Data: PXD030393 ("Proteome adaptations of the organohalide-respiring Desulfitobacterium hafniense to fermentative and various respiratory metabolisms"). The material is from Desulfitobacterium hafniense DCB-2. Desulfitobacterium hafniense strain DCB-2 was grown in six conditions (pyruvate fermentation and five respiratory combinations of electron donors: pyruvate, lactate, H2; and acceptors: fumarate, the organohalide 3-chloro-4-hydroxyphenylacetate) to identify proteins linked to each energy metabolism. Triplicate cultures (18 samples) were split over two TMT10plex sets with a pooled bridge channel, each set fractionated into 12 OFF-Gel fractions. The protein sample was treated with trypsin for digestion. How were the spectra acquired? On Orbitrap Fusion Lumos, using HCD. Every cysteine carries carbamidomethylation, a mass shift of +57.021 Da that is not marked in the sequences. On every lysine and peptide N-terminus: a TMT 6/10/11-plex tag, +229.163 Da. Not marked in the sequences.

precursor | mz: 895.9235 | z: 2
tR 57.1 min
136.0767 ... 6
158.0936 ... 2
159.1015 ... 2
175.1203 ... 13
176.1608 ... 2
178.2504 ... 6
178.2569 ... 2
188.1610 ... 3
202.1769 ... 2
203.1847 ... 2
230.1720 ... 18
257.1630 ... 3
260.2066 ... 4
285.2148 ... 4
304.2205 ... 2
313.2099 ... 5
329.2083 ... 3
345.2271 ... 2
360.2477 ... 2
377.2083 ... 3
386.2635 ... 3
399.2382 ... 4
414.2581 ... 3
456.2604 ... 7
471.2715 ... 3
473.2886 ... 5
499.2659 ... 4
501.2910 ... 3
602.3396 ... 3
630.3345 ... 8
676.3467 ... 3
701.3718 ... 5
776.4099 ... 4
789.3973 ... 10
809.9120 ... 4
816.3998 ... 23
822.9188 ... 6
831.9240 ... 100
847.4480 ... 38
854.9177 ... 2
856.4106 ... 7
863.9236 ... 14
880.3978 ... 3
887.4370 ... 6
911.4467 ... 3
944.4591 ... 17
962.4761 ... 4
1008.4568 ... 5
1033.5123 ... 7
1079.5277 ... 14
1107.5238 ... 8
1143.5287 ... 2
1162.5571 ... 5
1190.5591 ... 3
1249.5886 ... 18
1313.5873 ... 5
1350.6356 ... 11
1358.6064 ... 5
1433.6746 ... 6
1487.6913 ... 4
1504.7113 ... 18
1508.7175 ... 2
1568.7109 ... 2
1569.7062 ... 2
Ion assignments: {"b6-CH4SO": 816.40, "cleaved tag": 230.17, "b8-CH4SO": 944.46, "parent-CH4SO²⁺": 863.92, "y1": 175.12, "b4-CH4SO": 630.33, "y4-NH3": 456.26, "b7-CH4SO": 887.44, "b8": 1008.46, "b5-CH4SO": 701.37, "y12": 1313.59, "y4": 473.29, "b2-CH4SO": 414.26, "y8": 911.45, "b6": 880.40, "b1": 377.21, "b3-CH4SO": 501.29, "y2-NH3": 257.16, "y1-NH3": 158.09, "y3": 345.23}
Candidate sequences:
* M[+15.9949]TSEADAGFM[+31.9898]QAVR (40%)
Neutral mass: 1789.832 Da